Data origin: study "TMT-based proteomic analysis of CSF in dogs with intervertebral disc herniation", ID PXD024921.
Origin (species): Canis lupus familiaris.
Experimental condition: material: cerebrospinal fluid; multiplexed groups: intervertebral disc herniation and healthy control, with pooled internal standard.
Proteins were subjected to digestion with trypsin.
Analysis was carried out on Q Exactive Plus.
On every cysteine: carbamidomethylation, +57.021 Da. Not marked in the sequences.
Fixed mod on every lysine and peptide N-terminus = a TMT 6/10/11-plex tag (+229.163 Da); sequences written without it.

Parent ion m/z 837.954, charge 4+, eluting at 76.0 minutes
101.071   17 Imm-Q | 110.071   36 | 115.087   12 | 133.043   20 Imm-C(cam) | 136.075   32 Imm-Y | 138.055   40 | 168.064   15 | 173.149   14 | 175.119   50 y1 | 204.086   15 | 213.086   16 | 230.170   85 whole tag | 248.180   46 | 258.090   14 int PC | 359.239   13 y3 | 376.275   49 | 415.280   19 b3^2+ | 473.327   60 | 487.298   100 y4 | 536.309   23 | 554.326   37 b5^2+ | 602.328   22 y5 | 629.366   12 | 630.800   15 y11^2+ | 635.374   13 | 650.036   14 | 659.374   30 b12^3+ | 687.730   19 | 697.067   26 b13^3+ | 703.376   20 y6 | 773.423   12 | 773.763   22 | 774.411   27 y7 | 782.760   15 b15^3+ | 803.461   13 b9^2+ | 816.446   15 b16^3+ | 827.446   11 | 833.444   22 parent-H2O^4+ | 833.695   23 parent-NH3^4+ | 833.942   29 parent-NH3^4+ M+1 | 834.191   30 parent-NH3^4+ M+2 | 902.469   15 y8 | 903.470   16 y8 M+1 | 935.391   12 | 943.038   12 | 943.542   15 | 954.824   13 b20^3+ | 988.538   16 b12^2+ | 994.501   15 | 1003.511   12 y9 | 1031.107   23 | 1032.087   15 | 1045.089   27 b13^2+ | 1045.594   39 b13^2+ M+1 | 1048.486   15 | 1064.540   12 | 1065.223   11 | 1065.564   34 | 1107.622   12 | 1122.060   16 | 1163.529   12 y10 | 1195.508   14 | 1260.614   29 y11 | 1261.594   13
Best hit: KLEYDQTLRPICLPCTQATN(+0.98)QALR (confident, 98%)
Chemical formula: C139[13C]8H244N38[15N]2O44S2; Calculated mass: 3347.7736 Da; Explained intensity: 57%; Bonds covered: 14 of 23; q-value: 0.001; From protein: Complement factor B (CFB, A0A8C0RS56); Location: 614-637; Organism: Canis lupus; Stretches of unproven order: K1-E3, Y4-D5, Q6-R9, P10-C12, A22-L23